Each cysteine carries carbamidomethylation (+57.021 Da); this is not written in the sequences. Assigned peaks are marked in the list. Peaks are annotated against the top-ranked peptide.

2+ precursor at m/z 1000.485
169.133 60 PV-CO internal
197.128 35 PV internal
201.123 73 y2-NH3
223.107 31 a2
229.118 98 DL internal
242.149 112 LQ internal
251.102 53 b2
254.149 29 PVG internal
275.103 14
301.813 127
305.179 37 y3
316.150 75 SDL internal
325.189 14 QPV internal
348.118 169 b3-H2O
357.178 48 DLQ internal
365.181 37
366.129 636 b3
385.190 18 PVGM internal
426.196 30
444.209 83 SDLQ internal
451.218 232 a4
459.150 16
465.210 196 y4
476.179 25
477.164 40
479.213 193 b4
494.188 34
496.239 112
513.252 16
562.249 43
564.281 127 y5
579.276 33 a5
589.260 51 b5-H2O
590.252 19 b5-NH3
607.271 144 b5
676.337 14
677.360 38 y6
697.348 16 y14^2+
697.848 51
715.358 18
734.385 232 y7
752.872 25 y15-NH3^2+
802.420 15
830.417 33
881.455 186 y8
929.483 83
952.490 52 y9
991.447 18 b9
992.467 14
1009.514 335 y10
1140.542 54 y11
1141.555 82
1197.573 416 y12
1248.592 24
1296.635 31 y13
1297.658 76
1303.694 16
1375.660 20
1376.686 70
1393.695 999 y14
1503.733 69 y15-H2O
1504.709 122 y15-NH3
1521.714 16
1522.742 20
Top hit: YSDLQPVGMGAFGLVCSAK
Estimated probability: 0.99
Close rivals: nothing close
Chemical formula: C88H138N22O27S2; Monoisotopic mass: 1998.9543 Da; Intensity explained: 83%; Bond coverage: 15 of 18; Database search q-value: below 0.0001; Protein's organism: Sordaria macrospora

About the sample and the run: Sample source (organism): Sordaria macrospora. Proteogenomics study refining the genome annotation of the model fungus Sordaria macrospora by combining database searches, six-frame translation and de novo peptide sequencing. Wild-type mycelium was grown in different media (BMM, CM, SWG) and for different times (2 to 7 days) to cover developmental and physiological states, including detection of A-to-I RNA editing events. Conditions of this sample: strain: R19027 (wild type); genotype: wild type; genome: PRJNA391581; material: mycelium; time: 7 days; medium: BMM liquid medium; method: trypsin digestion, pH 8. The enzyme used for digestion was trypsin.